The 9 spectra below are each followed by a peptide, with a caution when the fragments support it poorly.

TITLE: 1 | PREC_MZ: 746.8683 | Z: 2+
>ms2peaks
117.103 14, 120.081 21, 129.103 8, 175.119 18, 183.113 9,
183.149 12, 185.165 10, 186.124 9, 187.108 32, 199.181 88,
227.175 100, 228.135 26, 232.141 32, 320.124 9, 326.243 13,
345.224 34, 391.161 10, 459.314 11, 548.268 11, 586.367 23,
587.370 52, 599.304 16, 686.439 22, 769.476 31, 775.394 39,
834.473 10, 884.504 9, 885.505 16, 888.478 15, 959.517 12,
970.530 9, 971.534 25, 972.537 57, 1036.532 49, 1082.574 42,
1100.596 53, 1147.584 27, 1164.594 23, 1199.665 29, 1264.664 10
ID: DVN(deam)GFAIGGLSGGEAK
Confidence in the match: tentative, 60%
Fragment matches: {"y9": 775.394, "a2": 187.108, "F immonium": 120.081, "y10": 888.478, "y11": 959.517, "y6": 548.268, "y1-H2O": 129.103}

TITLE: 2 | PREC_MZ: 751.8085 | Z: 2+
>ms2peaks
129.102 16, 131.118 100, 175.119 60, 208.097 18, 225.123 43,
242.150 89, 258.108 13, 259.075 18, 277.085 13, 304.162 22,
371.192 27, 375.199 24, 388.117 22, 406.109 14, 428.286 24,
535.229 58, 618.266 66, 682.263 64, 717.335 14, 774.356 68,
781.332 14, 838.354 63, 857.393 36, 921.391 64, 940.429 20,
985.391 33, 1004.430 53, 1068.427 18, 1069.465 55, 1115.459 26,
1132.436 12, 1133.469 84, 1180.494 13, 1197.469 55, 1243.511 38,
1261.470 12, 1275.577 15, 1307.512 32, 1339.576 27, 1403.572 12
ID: LQEMM(diox)GVM(ox)C(cam)AER
Confidence in the match: tentative, 55%
Next best: LQEM(diox)MGVM(ox)C(cam)AER (doubtful, 35%)
Same sequence; the site is what is uncertain.
Fragment matches (first sequence): {"b2": 242.150, "y7-CH4SO": 774.356, "y5-CH4SO": 618.266, "y5": 682.263, "y7": 838.354, "y1": 175.119, "y4": 535.229, "y10-CH4SO": 1197.469, "b2-NH3": 225.123, "b3": 371.192, "y3": 375.199, "y2": 304.162, "y9-CH4SO": 1068.427, "y6": 781.332, "y6-CH4SO": 717.335, "y10": 1261.470}

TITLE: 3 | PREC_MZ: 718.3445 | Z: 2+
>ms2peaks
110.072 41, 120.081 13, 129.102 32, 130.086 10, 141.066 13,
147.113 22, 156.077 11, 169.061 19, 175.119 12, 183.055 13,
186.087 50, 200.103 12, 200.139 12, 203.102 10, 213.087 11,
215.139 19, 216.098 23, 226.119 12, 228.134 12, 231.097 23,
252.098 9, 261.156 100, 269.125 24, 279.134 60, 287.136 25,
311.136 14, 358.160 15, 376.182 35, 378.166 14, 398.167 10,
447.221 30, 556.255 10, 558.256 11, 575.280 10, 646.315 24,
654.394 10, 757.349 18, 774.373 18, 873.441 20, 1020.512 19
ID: ANTEFVQAQAN(deam)NK
Confidence in the match: fairly confident, 90%
Next best: ANTEFVQAQANN(deam)K (doubtful, 5%)
Same sequence; the site is what is uncertain.
Formula: C60H94N18O23 | Calculated monoisotopic mass: 1434.6739 Da | Protein: 2-hydroxyacyl-CoA lyase (LOC118271809, A0A9R0ELX8) | Order not fixed by the main ion series: A1-N2
Fragment matches (first sequence): {"y2": 261.156, "b2": 186.087, "y3": 376.182, "y1-H2O": 129.102, "y4": 447.221, "b3": 287.136, "b3-H2O": 269.125, "y6": 646.315, "TE internal": 231.097, "NT internal": 216.098, "y1": 147.113, "y8": 873.441, "b2-NH3": 169.061, "y9": 1020.512, "y7": 774.373, "y7-NH3": 757.349, "TEF internal": 378.166, "F immonium": 120.081, "QA internal": 200.103, "VQ internal": 228.134, "VQ-CO internal": 200.139, "TE-H2O internal": 213.087, "y5-NH3": 558.256, "y5": 575.280, "b4-H2O": 398.167, "y1-NH3": 130.086, "TE-CO internal": 203.102}

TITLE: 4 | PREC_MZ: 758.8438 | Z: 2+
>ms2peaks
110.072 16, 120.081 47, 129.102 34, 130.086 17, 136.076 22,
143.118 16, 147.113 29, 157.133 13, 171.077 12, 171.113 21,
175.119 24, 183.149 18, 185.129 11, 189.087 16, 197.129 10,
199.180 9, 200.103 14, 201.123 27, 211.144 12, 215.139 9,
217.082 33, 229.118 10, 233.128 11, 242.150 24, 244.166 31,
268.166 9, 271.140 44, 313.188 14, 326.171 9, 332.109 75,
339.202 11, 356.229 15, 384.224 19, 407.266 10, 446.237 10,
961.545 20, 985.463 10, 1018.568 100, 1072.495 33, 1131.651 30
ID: TDDISSW(kyn)DADFLK
Confidence in the match: fairly confident, 85%
Formula: C66H97N15O26 | Calculated monoisotopic mass: 1515.6729 Da | Protein: S-phase kinase-associated protein 1 (LOC118263681, S4WXF0) | Order not fixed by the main ion series: T1-D2, S6-D10, F11-L12
Fragment matches: {"b3": 332.109, "F immonium": 120.081, "y1-H2O": 129.102, "b2": 217.082, "y9": 1072.495, "y1": 147.113, "y1-NH3": 130.086, "a2": 189.087, "y8": 985.463, "y3": 407.266}

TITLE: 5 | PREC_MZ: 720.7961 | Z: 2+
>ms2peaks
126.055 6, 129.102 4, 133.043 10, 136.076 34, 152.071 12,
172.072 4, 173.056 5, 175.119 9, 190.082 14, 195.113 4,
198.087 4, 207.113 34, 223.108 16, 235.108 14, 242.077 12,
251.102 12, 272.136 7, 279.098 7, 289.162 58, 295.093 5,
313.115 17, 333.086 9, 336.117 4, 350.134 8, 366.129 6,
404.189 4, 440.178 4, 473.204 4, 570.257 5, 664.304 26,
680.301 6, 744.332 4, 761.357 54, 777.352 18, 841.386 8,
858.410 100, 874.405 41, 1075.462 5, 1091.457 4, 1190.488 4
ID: no reliable match

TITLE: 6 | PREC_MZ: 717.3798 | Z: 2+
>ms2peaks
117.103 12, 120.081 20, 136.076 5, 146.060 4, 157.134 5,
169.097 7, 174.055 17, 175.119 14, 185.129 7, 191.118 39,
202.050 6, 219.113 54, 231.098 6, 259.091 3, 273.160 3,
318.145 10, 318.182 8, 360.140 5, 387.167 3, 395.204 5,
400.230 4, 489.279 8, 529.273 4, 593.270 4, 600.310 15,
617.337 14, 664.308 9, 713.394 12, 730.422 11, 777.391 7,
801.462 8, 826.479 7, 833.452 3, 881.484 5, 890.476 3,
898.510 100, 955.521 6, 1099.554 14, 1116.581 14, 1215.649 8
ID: AFVW(diox)PAIQSVQR
Confidence in the match: fairly confident, 90%
Formula: C66H100N18O18 | Calculated monoisotopic mass: 1432.7463 Da | Order not fixed by the main ion series: A1-F2, S9-Q11
Fragment matches: {"y8": 898.510, "b2": 219.113, "a2": 191.118, "F immonium": 120.081, "y5-NH3": 600.310, "y1": 175.119, "y9": 1116.581, "y5": 617.337, "y9-NH3": 1099.554, "y6-NH3": 713.394, "y6": 730.422, "VW(diox) internal": 318.145, "y10": 1215.649, "y7": 801.462, "b3": 318.182, "y4": 489.279, "PA internal": 169.097, "AI internal": 185.129, "AI-CO internal": 157.134, "y8-NH3": 881.484, "W(diox)PA internal": 387.167}

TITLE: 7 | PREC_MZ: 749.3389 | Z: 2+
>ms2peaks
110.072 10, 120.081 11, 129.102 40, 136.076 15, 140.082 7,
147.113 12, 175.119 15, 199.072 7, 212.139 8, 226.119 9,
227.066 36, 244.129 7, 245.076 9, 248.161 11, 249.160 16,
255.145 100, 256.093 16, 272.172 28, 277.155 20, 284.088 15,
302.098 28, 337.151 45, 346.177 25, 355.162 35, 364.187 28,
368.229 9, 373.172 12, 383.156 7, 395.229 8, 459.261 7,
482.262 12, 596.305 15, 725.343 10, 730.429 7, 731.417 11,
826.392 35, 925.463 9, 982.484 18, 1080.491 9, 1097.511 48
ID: EDGVN(deam)GVTENSFTK
Confidence in the match: confident, 99%
Formula: C62H96N16O27 | Calculated monoisotopic mass: 1496.6631 Da | Order not fixed by the main ion series: E1-D2
Fragment matches: {"y10": 1097.511, "y1-H2O": 129.102, "b2-H2O": 227.066, "y7": 826.392, "b3": 302.098, "y9": 982.484, "b3-H2O": 284.088, "y5": 596.305, "y4": 482.262, "N(deam)GVT internal": 373.172, "y1": 147.113, "y2": 248.161, "F immonium": 120.081, "y6": 725.343, "y10-NH3": 1080.491, "y8": 925.463, "b2": 245.076, "y3": 395.229, "b4-H2O": 383.156}

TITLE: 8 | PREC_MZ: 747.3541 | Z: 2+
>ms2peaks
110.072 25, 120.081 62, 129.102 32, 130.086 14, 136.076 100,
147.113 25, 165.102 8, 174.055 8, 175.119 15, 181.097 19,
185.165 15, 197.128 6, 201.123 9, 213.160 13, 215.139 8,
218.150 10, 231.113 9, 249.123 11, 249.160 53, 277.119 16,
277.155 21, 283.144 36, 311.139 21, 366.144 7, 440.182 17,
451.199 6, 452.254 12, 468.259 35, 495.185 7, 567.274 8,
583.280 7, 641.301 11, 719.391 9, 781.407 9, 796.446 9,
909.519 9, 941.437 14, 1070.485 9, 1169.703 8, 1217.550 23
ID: YIFEC(cam)TLDGTFK
Confidence in the match: confident, 99%
Formula: C69H100N14O21S | Calculated monoisotopic mass: 1492.6908 Da | Termini: one end was not made by the enzyme | Order not fixed by the main ion series: Y1-I2, T6-L7, G9-F11
Fragment matches: {"Y immonium": 136.076, "F immonium": 120.081, "a2": 249.160, "y1-H2O": 129.102, "y1": 147.113, "y10": 1217.550, "b2": 277.155, "FE internal": 277.119, "y8": 941.437, "y1-NH3": 130.086, "y4": 452.254, "TF internal": 249.123, "TF-H2O internal": 231.113, "y9": 1070.485, "y7": 781.407, "y5": 567.274, "TL internal": 215.139, "TL-H2O internal": 197.128}

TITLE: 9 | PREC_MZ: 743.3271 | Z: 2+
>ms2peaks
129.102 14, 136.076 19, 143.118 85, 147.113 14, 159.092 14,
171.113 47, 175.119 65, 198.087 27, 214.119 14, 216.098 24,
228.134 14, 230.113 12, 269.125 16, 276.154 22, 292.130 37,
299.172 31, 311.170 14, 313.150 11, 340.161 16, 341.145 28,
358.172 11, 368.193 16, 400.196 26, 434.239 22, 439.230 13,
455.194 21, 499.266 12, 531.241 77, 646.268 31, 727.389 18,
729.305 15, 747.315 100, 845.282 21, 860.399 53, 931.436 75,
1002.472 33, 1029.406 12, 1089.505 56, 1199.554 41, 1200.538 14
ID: AVQSAAITDGS(ph)EEK
Confidence in the match: fairly confident, 95%
Formula: C57H97N16O28P | Calculated monoisotopic mass: 1484.6396 Da | Protein: Nucleosome assembly protein 1-like 1 isoform X1 (LOC118270957, A0A9R0D6Y5) | Order not fixed by the main ion series: A1-V2, S4-A5, A6-I7, T8-E12
Fragment matches: {"y7-H3PO4": 747.315, "a2": 143.118, "y5-H3PO4": 531.241, "y9-H3PO4": 931.436, "y11-H3PO4": 1089.505, "y8-H3PO4": 860.399, "b2": 171.113, "y10-H3PO4": 1002.472, "y6-H3PO4": 646.268, "b3": 299.172, "QS-H2O internal": 198.087, "QS internal": 216.098, "y2": 276.154, "y7": 845.282, "b4-H2O": 368.193, "VQ internal": 228.134, "y1-H2O": 129.102, "y1": 147.113, "b5-H2O": 439.230, "SAA internal": 230.113, "y9": 1029.406, "QSAA internal": 358.172}

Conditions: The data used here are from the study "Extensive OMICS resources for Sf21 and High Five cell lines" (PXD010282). Species in the dataset: Spodoptera frugiperda and Trichoplusia ni. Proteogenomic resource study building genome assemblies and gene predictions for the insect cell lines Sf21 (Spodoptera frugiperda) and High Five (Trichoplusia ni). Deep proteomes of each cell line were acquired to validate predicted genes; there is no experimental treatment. Proteins were proteolysed with trypsin. The software merged each recognised isotope cluster into one peak at charge 1.